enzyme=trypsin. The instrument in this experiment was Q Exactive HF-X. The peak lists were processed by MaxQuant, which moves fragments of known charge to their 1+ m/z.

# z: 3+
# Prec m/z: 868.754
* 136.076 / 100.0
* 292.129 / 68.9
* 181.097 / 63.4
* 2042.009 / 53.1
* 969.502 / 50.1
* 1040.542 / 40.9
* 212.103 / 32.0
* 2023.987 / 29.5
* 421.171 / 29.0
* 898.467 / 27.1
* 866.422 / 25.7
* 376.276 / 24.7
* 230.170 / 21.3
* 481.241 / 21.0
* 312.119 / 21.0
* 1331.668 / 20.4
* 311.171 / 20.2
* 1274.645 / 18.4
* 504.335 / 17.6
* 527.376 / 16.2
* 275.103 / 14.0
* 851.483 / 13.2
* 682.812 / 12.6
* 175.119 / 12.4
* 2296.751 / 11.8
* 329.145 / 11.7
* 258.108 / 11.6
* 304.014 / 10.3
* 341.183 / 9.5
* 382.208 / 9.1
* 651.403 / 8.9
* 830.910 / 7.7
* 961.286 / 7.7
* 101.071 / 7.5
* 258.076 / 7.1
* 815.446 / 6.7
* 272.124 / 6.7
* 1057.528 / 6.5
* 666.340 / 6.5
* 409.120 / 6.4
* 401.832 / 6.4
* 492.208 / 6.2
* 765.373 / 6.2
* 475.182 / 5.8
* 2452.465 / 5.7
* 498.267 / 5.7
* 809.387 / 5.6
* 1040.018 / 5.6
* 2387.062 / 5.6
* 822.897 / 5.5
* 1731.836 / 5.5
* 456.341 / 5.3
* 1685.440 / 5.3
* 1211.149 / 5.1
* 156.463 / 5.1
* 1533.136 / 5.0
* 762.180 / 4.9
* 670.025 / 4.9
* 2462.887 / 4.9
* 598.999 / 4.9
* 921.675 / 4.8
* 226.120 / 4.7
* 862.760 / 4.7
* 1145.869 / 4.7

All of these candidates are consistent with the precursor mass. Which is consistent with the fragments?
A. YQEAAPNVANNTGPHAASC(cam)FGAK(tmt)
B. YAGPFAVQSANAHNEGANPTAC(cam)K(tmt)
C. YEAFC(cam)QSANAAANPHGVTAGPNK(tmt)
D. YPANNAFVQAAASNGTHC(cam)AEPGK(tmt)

Chosen: A (YQEAAPNVANNTGPHAASC(cam)FGAK(tmt)). The matched b and y ions number 16 for A, 2 for B, 1 for C and 1 for D.

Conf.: confident
Fragment matches: 101.071: Imm-Q | 136.076: Imm-Y | 212.103: internal PN | 230.170: tag ion | 258.108: internal QE | 272.124: internal EAA | 275.103: b2-NH3+ | 292.129: b2+ | 311.171: internal PNV | 329.145: internal QEA | 376.276: y1+ | 382.208: internal APNV | 421.171: b3+ | 475.182: b4-NH3+ | 492.208: b4+ | 504.335: y3+ | 651.403: y4+ | 666.340: y11++ | 765.373: y13-NH3++ | 830.910: y14++ | 866.422: y15++ | 898.467: y6+ | 969.502: y7+ | 1040.542: y8+ | 1274.645: y10+ | 1331.668: y11+ | 1731.836: y15+ | 2023.987: y18-H2O+ | 2042.009: y18+